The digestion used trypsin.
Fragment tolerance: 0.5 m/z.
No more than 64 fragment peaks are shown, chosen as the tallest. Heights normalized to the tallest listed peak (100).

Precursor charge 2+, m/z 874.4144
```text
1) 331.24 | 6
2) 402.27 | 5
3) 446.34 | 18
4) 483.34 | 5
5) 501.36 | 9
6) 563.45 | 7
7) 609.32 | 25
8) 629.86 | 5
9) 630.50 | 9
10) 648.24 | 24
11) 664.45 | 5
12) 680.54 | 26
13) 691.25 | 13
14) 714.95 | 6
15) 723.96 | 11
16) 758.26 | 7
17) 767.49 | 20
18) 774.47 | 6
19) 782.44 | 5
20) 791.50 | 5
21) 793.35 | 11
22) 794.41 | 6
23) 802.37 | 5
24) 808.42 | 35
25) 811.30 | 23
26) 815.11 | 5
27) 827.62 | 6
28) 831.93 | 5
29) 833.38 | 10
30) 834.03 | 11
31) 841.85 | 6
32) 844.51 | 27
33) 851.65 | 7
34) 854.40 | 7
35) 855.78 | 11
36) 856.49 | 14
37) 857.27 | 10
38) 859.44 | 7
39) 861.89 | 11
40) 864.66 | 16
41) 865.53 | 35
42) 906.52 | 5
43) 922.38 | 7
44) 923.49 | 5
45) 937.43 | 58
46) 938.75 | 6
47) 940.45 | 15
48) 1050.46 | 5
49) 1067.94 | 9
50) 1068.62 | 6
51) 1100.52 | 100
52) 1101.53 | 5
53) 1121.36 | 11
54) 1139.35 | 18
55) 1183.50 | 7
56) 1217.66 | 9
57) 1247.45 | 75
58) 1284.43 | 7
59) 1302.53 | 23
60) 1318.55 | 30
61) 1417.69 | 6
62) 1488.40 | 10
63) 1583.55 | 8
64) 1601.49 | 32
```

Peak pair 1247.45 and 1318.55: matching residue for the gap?
They sit 71.10 apart, and that matches alanine (A) (residue mass 71.04).

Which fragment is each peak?
331.24 y3 +ALK, 446.34 y4 +D, 609.32 y5 +Y, 808.42 y7 +QA, 937.43 y8 +E, 1100.52 y9 +Y, 1247.45 y10 +F, 1318.55 y11 +A, 723.96 y12++ +Q, 767.49 y13++ +S, 501.36 b5, 648.24 b6 +F, 811.30 b7 +Y, 940.45 b8 +E, 1068.62 b9 +Q, 1139.35 b10 +A, 1302.53 b11 +Y, 1417.69 b12 +D, 1601.49 b14 +AL, 791.50 y7-NH3, 714.95 y12-H2O++, 483.34 b5-H2O, 793.35 b7-H2O, 922.38 b8-H2O, 1050.46 b9-H2O, 1121.36 b10-H2O, 1284.43 b11-H2O, 402.27 a4, 865.53 precursor-H2O++, 1101.53 y9 isotope

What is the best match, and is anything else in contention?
{"VDSQAFYEQAYDALK": 0.99}

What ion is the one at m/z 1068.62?
For m/z 1068.62, the assignment is b9: the first 9 residues (VDSQAFYEQ), charge 1+.